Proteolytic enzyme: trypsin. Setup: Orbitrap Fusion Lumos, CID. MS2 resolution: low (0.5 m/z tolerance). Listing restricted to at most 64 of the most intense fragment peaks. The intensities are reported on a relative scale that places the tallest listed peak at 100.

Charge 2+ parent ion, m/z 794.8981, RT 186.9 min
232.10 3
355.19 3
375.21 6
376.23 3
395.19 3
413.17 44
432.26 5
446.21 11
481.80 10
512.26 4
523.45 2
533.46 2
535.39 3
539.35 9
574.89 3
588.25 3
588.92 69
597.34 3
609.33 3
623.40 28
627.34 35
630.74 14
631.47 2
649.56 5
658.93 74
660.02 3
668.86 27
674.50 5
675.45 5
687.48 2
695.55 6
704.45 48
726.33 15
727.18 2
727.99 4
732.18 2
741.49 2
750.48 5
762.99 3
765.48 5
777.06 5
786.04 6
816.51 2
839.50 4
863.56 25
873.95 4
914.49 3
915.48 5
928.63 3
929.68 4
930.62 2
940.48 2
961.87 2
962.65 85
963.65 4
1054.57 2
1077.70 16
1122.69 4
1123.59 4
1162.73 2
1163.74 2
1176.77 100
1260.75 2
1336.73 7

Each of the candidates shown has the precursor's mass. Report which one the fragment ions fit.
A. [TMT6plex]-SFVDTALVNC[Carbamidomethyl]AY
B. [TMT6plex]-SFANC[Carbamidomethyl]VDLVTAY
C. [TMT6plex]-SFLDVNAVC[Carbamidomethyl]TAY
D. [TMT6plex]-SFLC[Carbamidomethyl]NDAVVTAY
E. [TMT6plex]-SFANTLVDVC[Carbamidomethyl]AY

Result: E, [TMT6plex]-SFANTLVDVC[Carbamidomethyl]AY.

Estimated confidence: high
Marked peaks:
413.17: y3
512.26: y4
627.34: y5
726.33: y6
839.50: y7
1054.57: y9
535.39: b3
649.56: b4
750.48: b5
863.56: b6
962.65: b7
1077.70: b8
1176.77: b9
1336.73: b10
395.19: y3-18
609.33: y5-18
446.21: b2-18
631.47: b4-18
786.04: precursor-18^2
727.18: y6 M+1
963.65: b7 M+1